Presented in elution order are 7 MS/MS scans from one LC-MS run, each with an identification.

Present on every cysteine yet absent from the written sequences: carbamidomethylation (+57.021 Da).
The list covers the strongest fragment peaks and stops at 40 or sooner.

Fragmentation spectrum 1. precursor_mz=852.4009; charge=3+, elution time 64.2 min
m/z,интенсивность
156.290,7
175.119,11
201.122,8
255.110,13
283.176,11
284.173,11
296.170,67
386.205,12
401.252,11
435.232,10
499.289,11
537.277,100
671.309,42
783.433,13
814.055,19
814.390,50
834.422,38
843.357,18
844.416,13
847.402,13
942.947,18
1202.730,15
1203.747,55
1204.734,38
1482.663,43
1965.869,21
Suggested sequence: DRGINDGDYVYVDGNPVDRPYR (confidence 90%)
Elemental formula: C110H163N33O38
Monoisotopic mass: 2554.1837 Da
Precursor mass error: -1.1 ppm
Order not fixed by the main ion series: R2-D6, G7-D8, Y9-D13, G14-D18, P20-Y21
What each peak is: 175.119 y1 | 255.110 b2-NH3 | 296.170 y4^2 | 435.232 y3 | 537.277 y9^2 | 671.309 b6 | 814.055 y21^3 | 814.390 y21^3 isotope | 843.357 b8 | 942.947 y16^2

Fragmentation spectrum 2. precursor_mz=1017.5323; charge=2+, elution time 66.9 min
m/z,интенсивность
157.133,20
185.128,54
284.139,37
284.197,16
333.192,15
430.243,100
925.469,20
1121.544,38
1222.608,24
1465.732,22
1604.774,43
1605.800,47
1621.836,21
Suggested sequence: AIVEGVDKTGFTKEEPWK (confidence 90%)
Elemental formula: C93H144N22O29
Monoisotopic mass: 2033.0470 Da
Precursor mass error: +1.5 ppm
Order not fixed by the main ion series: A1-I2, E4-V6, D7-K8, T9-E15, W17-K18
What each peak is: 157.133 a2 | 185.128 b2 | 284.139 internal PW | 284.197 b3 | 333.192 y2 | 430.243 y3 | 925.469 y16^2 | 1222.608 y10 | 1465.732 y12

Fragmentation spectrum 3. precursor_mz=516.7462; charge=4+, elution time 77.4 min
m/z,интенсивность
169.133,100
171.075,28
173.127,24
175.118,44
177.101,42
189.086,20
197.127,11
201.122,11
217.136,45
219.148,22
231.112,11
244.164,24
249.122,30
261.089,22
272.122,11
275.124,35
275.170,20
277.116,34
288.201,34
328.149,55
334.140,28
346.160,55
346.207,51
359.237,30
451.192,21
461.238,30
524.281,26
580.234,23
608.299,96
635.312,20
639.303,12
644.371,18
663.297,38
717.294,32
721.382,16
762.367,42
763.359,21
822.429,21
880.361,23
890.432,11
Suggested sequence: HHAPYGVFEGM[+15.9949]TIFDAGAK (confidence 99%)
Elemental formula: C94H134N24O27S
Monoisotopic mass: 2062.9571 Da
Precursor mass error: -0.7 ppm
Order not fixed by the main ion series: P4-G6, F8-M11, G17-K19
What each peak is: 201.122 y2-NH3 | 275.124 b2 | 275.170 y3 | 328.149 b3-H2O | 334.140 internal FEG | 346.160 b3 | 346.207 y4 | 461.238 y5 | 608.299 y6 | 663.297 b6 | 721.382 y7 | 762.367 b7 | 822.429 y8

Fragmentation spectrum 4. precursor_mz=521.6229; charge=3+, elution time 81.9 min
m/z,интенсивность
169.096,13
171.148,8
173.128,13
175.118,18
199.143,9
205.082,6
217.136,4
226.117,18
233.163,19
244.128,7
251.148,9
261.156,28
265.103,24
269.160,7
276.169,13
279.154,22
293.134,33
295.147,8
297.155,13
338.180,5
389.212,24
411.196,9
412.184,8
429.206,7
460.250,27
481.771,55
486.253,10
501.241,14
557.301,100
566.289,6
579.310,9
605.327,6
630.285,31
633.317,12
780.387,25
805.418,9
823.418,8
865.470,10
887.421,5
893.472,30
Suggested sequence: LFFKEDIIPAGANK (confidence 90%)
Elemental formula: C74H115N17O20
Monoisotopic mass: 1561.8504 Da
Precursor mass error: -2.3 ppm
Order not fixed by the main ion series: L1-F2, F3-D6, G11-K14
What each peak is: 169.096 internal PA | 226.117 internal PAG | 233.163 a2 | 244.128 y2-NH3 | 261.156 b2 | 276.169 internal FK | 279.154 y6^2 | 297.155 internal PAGA | 389.212 y4 | 411.196 internal PAGAN | 460.250 y5 | 486.253 internal KEDI | 557.301 y6 | 579.310 b10-NH3^2 | 780.387 b6 | 865.470 a7 | 893.472 b7

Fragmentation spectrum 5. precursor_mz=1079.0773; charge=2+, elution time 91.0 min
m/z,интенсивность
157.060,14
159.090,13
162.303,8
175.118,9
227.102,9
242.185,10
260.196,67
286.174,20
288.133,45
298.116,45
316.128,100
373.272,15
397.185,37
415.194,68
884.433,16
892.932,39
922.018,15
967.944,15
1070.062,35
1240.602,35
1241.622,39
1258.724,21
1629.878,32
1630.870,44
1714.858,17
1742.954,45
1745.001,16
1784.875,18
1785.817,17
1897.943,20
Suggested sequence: EWVLENQANRPVYNALLK (confidence 90%)
Elemental formula: C98H153N27O28
Monoisotopic mass: 2156.1378 Da
Precursor mass error: +1.0 ppm
Order not fixed by the main ion series: E1-W2, E5-Q7, A8-R10, P11-A15, L17-K18
What each peak is: 159.090 immonium W | 242.185 y2-H2O | 260.196 y2 | 288.133 a2 | 298.116 b2-H2O | 316.128 b2 | 397.185 b3-H2O | 415.194 b3 | 884.433 b15-NH3^2 | 892.932 b15^2 | 1070.062 precursor-H2O^2 | 1240.602 b10 | 1258.724 y11 | 1629.878 y14 | 1630.870 y14 isotope | 1742.954 y15 | 1784.875 b15 | 1897.943 b16

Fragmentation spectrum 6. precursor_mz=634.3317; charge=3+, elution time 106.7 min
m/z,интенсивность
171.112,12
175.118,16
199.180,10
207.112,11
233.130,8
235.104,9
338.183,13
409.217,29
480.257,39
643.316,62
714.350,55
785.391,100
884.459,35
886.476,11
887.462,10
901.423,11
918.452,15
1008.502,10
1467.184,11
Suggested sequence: ILGNMAFGGGVVAAYAAYR (confidence 99%)
Elemental formula: C87H133N23O23S
Monoisotopic mass: 1899.9665 Da
Precursor mass error: +3.5 ppm
Order not fixed by the main ion series: I1-G10
What each peak is: 171.112 internal LG | 175.118 y1 | 199.180 a2 | 338.183 y2 | 409.217 y3 | 480.257 y4 | 643.316 y5 | 714.350 y6 | 785.391 y7 | 884.459 y8 | 901.423 b10-NH3 | 918.452 b10

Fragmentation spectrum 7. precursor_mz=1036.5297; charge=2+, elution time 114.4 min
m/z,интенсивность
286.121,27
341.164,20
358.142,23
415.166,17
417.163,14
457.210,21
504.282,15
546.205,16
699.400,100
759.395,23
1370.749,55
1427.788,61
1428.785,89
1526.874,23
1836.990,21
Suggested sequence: MGPMEVGPYGVLQPIADGLK (confidence 90%)
Elemental formula: C93H150N22O27S2
Monoisotopic mass: 2071.0482 Da
Precursor mass error: -1.6 ppm
Order not fixed by the main ion series: M1-P3, P8-K20
What each peak is: 286.121 b3 | 358.142 internal PME | 415.166 internal GPME | 417.163 b4 | 457.210 internal PMEV | 546.205 b5 | 1370.749 y13 | 1427.788 y14 | 1428.785 y14 isotope | 1526.874 y15

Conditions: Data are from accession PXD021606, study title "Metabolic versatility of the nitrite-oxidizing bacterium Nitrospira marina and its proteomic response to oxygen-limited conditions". This one is from Nitrospira marina Nb-295. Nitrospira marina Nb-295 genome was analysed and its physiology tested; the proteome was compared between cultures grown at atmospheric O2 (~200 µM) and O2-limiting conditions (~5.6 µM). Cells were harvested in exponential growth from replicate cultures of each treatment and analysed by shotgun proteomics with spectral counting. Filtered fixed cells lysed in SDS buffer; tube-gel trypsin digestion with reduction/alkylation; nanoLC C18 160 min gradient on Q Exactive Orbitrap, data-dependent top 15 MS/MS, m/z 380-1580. Recorded for this sample: strain: Nb-295; material: cells. The sample was digested using trypsin. Instrument: Q Exactive.